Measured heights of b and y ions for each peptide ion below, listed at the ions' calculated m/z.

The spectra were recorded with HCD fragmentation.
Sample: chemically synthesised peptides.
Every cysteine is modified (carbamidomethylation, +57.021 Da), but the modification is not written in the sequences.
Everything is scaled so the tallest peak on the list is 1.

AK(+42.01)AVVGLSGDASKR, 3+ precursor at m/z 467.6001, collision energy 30
* 157.097:0.080 "b3^2+"
* 175.119:0.150 "y1"
* 231.145:0.060 "y4^2+"
* 242.150:0.730 "b2"
* 256.166:0.080 "b5^2+"
* 288.659:0.040 "y5^2+"
* 303.214:0.050 "y2"
* 313.187:0.380 "b3"
* 317.169:0.160 "y6^2+"
* 341.218:0.170 "b7^2+"
* 360.685:0.390 "y7^2+"
* 384.734:0.010 "b8^2+"
* 390.246:0.090 "y3"
* 412.255:0.150 "b4"
* 417.227:0.140 "y8^2+"
* 445.738:0.440 "y9^2+"
* 461.283:0.350 "y4"
* 495.272:0.770 "y10^2+"
* 511.324:0.060 "b5"
* 544.807:0.260 "y11^2+"
* 568.345:0.250 "b6"
* 576.310:0.170 "y5"
* 580.325:0.650 "y12^2+"
* 633.331:0.660 "y6"
* 665.378:0.100 "y13^2+"
* 681.429:0.050 "b7"
* 720.363:1.000 "y7"
* 833.448:0.140 "y8"
* 890.469:0.620 "y9"
* 989.537:0.250 "y10"

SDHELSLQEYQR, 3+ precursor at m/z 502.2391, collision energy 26
* 175.119:0.100 "y1"
* 233.624:0.040 "y3^2+"
* 303.178:0.120 "y2"
* 335.146:0.040 "b6^2+"
* 340.125:0.030 "b3"
* 362.175:0.060 "y5^2+"
* 391.688:0.060 "b7^2+"
* 418.717:0.020 "y6^2+"
* 455.717:0.040 "b8^2+"
* 466.241:0.500 "y3"
* 469.168:0.140 "b4"
* 520.238:0.020 "b9^2+"
* 582.252:0.210 "b5"
* 595.283:1.000 "y4"
* 669.284:0.570 "b6"
* 723.342:0.480 "y5"
* 782.368:0.140 "b7"
* 836.426:0.020 "y6"
* 910.427:0.060 "b8"
* 1039.469:0.030 "b9"

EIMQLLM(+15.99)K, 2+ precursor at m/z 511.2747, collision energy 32
* 147.113:0.350 "y1"
* 243.134:0.380 "b2"
* 294.148:0.770 "y2"
* 324.691:0.040 "y5^2+"
* 390.211:0.200 "y6^2+"
* 407.232:0.630 "y3"
* 520.316:0.840 "y4"
* 615.317:0.030 "b5"
* 648.375:0.550 "y5"
* 779.415:1.000 "y6"

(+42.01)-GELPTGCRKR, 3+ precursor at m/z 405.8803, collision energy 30
* 175.119:0.070 "y1"
* 229.082:0.100 "b2"
* 338.687:0.020 "y5^2+"
* 389.211:0.060 "y6^2+"
* 437.737:1.000 "y7^2+"
* 494.279:0.160 "y8^2+"
* 558.801:0.040 "y9^2+"